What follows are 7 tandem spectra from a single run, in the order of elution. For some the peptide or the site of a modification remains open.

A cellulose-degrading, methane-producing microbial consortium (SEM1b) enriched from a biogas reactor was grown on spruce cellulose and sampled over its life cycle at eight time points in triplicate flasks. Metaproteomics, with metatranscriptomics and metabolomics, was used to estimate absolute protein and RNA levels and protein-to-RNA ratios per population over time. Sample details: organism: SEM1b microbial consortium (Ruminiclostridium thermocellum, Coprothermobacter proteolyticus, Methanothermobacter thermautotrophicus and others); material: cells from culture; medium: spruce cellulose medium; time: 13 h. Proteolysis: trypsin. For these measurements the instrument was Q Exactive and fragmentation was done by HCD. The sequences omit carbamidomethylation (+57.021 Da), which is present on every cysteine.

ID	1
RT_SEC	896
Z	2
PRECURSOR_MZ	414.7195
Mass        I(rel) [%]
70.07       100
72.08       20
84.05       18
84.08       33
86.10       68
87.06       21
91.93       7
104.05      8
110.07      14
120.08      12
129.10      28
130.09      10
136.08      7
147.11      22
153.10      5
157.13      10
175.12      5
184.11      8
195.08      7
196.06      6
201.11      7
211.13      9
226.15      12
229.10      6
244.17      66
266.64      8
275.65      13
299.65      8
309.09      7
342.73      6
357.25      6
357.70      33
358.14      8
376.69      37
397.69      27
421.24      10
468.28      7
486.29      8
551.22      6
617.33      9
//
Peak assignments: -
ID: unassigned

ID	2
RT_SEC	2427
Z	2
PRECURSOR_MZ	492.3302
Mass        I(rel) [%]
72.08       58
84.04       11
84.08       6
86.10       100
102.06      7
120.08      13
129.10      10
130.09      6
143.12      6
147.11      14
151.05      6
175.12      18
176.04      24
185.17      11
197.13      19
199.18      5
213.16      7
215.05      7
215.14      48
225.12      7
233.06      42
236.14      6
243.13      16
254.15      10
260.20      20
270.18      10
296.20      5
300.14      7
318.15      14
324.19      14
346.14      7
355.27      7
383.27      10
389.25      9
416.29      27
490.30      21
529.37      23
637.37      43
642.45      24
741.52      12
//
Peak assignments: 86.10: imm L/I | 72.08: imm V | 215.14: a(2) | 416.29: y(4) | 642.45: y(6) | 529.37: y(5) | 260.20: y(2) | 243.13: b(2) | 147.11: y(1) | 324.19: b(3)-H2O | 741.52: y(7) | 84.04: imm E-H2O | 185.17: int LV-CO | 129.10: y(1)-H2O | 383.27: int VLIG | 270.18: int IGV | 213.16: int LV | 225.12: b(2)-H2O | 102.06: a(1) | 84.08: imm K-NH3 | 130.09: y(1)-NH3
ID: ELVLIGVLK, probability 95%
Precursor mass error: +3.2 ppm; Share of listed intensity explained: 62%; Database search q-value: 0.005; Organism: Acetivibrio thermocellus; Order not shown by the fragments: E1-L2, G6-V7

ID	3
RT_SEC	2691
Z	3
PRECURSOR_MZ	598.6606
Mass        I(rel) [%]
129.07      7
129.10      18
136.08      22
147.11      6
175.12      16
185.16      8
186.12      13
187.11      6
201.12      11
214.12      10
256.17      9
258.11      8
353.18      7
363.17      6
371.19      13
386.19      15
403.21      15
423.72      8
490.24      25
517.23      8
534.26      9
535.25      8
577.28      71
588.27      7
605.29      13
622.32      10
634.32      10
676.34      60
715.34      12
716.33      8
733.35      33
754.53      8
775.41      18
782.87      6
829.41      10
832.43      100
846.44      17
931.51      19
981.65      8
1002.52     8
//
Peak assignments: -
ID: unassigned

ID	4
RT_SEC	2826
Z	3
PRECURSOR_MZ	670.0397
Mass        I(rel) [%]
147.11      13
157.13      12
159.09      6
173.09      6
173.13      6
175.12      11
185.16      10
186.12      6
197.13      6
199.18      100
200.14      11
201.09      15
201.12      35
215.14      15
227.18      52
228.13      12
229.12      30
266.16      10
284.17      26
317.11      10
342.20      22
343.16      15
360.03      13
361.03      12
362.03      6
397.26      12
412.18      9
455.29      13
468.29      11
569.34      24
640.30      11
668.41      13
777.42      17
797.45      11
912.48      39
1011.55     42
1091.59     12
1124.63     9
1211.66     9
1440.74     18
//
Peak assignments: -
ID: none found

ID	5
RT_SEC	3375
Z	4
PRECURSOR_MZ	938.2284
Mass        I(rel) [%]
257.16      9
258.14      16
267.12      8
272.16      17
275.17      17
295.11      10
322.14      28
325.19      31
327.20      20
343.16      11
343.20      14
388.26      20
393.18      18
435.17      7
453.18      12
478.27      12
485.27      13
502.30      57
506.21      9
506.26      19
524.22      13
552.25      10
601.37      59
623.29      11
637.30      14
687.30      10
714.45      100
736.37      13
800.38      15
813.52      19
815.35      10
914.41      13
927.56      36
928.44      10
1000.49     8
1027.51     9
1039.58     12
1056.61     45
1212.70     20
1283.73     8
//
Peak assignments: -
ID: none found

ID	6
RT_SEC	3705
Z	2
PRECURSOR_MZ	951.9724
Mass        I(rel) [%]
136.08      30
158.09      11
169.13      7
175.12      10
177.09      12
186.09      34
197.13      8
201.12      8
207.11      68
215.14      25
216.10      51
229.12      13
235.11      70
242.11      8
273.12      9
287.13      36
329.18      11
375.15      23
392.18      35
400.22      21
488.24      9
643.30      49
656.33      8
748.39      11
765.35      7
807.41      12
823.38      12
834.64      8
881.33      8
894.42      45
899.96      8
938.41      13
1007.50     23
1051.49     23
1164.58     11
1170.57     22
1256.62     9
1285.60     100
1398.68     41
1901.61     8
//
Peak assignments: 1285.60: b(11) | 235.11: b(2) | 207.11: a(2) | 216.10: int TN | 643.30: b(11)^2+ | 894.42: b(8) | 1398.68: b(12) | 287.13: int TNA | 392.18: y(4) | 186.09: int NA | 136.08: imm Y | 215.14: int LT | 1007.50: b(9) | 375.15: y(4)-NH3 | 1170.57: b(10) | 400.22: int LTNA | 229.12: int ID | 177.09: y(2) | 158.09: int NA-CO | 329.18: int LTN | 488.24: y(5)-NH3 | 273.12: y(3)-H2O | 197.13: int LT-H2O | 201.12: int ID-CO
ID: SFIDTSKDLYDILTNAS, probability 99%
Precursor mass error: +2.3 ppm; Share of listed intensity explained: 82%; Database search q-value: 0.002; Organism: Acetivibrio thermocellus; Order not shown by the fragments: S1-F2, I3-D8, T14-N15, A16-S17

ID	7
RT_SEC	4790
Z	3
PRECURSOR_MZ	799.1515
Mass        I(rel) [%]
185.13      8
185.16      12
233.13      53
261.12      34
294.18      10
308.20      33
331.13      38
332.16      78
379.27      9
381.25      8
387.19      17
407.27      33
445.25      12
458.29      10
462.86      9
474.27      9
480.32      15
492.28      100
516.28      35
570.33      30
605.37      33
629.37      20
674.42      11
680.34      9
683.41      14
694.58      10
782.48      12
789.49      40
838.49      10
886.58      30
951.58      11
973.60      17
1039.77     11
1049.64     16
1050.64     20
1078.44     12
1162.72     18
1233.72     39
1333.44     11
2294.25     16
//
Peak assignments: 492.28: y(4) | 332.16: int PYA | 789.49: y(7) | 1233.72: y(11) | 516.28: int PYAIA | 308.20: int PIP | 605.37: y(5) | 407.27: int PPIV | 570.33: int PPIVY | 886.58: b(9) | 1050.64: b(10) isotope | 629.37: int PYAIAI | 1162.72: b(11) | 973.60: y(9) | 1049.64: b(10) | 480.32: b(5) | 683.41: int PPIVYI | 445.25: int IPYA | 185.16: a(2) | 674.42: b(7) | 294.18: y(2) | 474.27: y(4)-H2O | 381.25: int LGPI
ID: VLGPIPPIVYIPYAIAILPTFK, probability 90%
Precursor mass error: -0.2 ppm; Share of listed intensity explained: 69%; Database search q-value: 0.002; Organism: Acetivibrio thermocellus; Order not shown by the fragments: V1-I5, I8-V9, P12-Y13, A14-I15, A16-I17, P19-T20, F21-K22